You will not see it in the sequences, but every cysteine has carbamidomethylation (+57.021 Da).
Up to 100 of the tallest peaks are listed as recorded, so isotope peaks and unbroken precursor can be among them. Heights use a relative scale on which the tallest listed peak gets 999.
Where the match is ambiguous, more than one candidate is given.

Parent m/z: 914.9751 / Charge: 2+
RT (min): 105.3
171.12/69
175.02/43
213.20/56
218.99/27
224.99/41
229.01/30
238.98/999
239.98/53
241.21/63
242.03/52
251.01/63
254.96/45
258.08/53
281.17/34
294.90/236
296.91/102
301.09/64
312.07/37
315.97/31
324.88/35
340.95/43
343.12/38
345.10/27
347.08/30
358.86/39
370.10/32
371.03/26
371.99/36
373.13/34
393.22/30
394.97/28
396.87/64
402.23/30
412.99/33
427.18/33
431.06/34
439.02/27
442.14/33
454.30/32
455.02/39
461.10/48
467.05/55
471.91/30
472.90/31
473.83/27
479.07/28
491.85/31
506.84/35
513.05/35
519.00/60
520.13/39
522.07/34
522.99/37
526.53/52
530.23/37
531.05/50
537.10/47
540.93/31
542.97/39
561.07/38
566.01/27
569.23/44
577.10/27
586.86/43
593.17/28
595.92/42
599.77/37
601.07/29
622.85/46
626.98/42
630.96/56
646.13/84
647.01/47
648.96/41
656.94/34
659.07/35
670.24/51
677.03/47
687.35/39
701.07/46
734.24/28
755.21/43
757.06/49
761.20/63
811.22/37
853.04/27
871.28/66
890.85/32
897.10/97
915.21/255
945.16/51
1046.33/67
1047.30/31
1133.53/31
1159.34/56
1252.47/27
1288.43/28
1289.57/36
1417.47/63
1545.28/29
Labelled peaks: [(175.02, "y1"), (394.97, "b4-NH3"), (402.23, "y3"), (531.05, "y4"), (646.13, "y5"), (670.24, "b6"), (755.21, "a7"), (761.20, "y6"), (1046.33, "y9"), (1047.30, "y9 iso1"), (1159.34, "y10"), (1288.43, "y11"), (1417.47, "y12")]
Best candidate: VAIQEEITALN(deam)DELNR
Estimated confidence: 0.85
Mass error: +7.8 ppm | Explained intensity: 11% | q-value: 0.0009 | Precursor neutral mass: 1827.936 Da

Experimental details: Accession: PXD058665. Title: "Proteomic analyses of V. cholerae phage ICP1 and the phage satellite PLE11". The study's record names Vibrio cholerae O1 biovar El Tor str. N16961 and Vibrio phage ICP1_2006_E. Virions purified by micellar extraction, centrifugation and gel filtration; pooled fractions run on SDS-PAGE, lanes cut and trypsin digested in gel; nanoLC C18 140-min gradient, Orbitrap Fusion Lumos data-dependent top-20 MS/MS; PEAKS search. Experimental condition: strain: ICP1_2006_Dha_E deltaCRISPR deltacas2-3; material: purified ICP1 virions; genotype: PLE-negative host; treatment: infection with ICP1_2006_Dha_E deltaCRISPR deltacas2-3 at MOI 2.5. Proteins were digested with trypsin. Acquisition: HCD on Orbitrap Fusion Lumos. Fragment m/z values are accurate only to about 0.5.